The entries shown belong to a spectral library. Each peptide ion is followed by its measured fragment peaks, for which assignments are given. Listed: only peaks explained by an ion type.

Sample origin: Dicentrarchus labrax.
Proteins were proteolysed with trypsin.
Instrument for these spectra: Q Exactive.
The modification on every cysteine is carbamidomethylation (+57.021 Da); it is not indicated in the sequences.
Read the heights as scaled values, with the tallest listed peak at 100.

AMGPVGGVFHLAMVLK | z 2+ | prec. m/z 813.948
120.0810 100 imm F
127.0868 77 internal GP-CO
129.1025 52 y1-H2O
130.0861 32 y1-NH3
147.1128 47 y1
155.0815 52 internal GP
169.1336 55 internal PV-CO
175.0901 32 a2
197.1287 19 internal PV
203.0847 22 b2
254.1499 27 internal GPV
260.1059 15 b3
260.1968 73 y2
359.2648 23 y3
490.3050 24 y4
561.3416 34 y5
586.3362 23 y11²⁺
674.4253 25 y6
684.3962 19 y13²⁺
712.9055 38 y14²⁺
811.4865 33 y7
958.5562 51 y8
1066.5474 15 b11
1114.6464 29 y10
1137.5814 14 b12
1171.6669 81 y11
1270.7394 15 y12
1367.6896 10 b14
Chance of being right: 99%

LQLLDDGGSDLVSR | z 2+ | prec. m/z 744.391
175.1190 13 y1
199.1805 13 internal LL-CO
214.1549 8 a2
225.1231 24 b2-NH3
227.1753 6 internal LL
242.1498 100 b2
262.1507 7 y2
355.2342 37 b3
474.3038 23 y4
589.3276 5 y5
733.3832 7 y7
790.4038 44 y8
905.4331 28 y9
1020.4577 59 y10
1133.5421 36 y11
1246.6271 40 y12
Chance of being right: 99%